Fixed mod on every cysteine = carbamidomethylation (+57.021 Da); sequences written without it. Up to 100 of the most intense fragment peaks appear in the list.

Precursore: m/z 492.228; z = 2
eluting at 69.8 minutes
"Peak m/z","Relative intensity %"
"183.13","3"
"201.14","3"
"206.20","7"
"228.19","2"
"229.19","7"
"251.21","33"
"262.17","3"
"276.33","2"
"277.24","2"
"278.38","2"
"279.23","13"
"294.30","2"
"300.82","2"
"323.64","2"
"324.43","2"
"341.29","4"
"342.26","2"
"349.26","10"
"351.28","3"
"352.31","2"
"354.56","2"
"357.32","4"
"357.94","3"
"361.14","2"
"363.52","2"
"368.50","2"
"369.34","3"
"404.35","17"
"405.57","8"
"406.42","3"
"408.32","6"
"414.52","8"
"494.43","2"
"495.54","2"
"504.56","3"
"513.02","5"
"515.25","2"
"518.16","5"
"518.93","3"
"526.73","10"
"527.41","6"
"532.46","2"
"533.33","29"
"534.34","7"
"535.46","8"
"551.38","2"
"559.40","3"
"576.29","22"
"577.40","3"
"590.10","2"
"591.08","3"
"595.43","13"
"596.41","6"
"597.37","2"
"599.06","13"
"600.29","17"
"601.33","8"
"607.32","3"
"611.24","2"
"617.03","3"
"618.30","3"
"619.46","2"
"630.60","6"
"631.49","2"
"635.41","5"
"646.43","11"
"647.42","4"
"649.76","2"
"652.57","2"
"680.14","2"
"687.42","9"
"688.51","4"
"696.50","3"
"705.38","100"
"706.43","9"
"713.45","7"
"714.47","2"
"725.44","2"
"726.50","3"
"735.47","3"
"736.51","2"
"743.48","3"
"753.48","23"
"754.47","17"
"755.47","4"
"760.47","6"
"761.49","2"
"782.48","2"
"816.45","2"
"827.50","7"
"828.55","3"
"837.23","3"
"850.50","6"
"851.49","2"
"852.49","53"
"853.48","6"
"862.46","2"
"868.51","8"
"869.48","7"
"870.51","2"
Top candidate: MFENLSDK
Conf.: confident, 98%
Modifications: none; Chemical formula: C42H66N10O15S; Share of listed intensity explained: 40%; Backbone bonds with an ion: 5 of 7; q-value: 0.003; Organism: Bdellovibrio bacteriovorus; Precursor neutral mass: 982.441 Da; Residues whose order the peaks leave open: N4-L5, D7-K8
Fragment matches: 705.38 [y6], 852.49 [y7], 251.21 [a2], 576.29 [y5], 279.23 [b2], 349.26 [y3], 706.43 [y6 isotope], 687.42 [y6-18], 853.48 [y7 isotope], 408.32 [b3], 635.41 [b5], 688.51 [y6-18 isotope], 262.17 [y2], 577.40 [y5 isotope], 618.30 [b5-17]

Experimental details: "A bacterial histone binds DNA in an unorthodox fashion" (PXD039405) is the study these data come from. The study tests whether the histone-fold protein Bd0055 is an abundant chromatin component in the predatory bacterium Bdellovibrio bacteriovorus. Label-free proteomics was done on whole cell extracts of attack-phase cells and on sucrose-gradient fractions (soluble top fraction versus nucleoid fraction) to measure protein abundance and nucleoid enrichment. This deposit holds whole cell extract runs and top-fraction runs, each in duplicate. Sample details: organism: Bdellovibrio bacteriovorus; material: cells; extract: sucrose gradient top fraction (soluble cytosolic proteins); method: LTQ Orbitrap Velos, CID, 120 min stepped gradient. Proteolysis: trypsin. Fragment ions were generated by CID. Fragment masses are of low resolution, good to about 0.5 m/z.